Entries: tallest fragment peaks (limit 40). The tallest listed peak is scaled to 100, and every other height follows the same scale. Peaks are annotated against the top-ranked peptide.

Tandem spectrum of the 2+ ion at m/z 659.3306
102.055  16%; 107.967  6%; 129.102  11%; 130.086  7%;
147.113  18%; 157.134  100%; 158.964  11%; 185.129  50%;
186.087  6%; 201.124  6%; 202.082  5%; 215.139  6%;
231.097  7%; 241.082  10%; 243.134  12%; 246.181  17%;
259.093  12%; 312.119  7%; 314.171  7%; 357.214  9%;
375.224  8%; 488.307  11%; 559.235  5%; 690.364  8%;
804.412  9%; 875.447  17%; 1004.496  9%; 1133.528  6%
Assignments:
mz,ion
147.113,y1 +K
246.181,y2 +V
375.224,y3 +E
488.307,y4 +L
690.364,y6 +SD
804.412,y7 +N
875.447,y8 +A
1004.496,y9 +E
1133.528,y10 +E
185.129,b2 +AL
314.171,b3 +E
129.102,y1-H2O
130.086,y1-NH3
357.214,y3-H2O
157.134,a2
186.087,int. AN
202.082,int. NS
215.139,int. LE-CO
231.097,int. EE-CO
241.082,int. EE-H2O
243.134,int. LE
259.093,int. EE
102.055,E immonium
Proposed sequence: ALEEANSDLEVK
Certainty: high, 99%
Modified residues: none | Formula: C55H92N14O23 | Calculated monoisotopic mass: 1316.6460 Da | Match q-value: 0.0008 | Observed mass: 1316.647 Da | Stretches of unproven order: A1-L2, S7-D8

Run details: Species of origin: Rattus norvegicus. The sample: method: nanoLC-MS/MS, data-dependent acquisition, label-free. Digest: trypsin.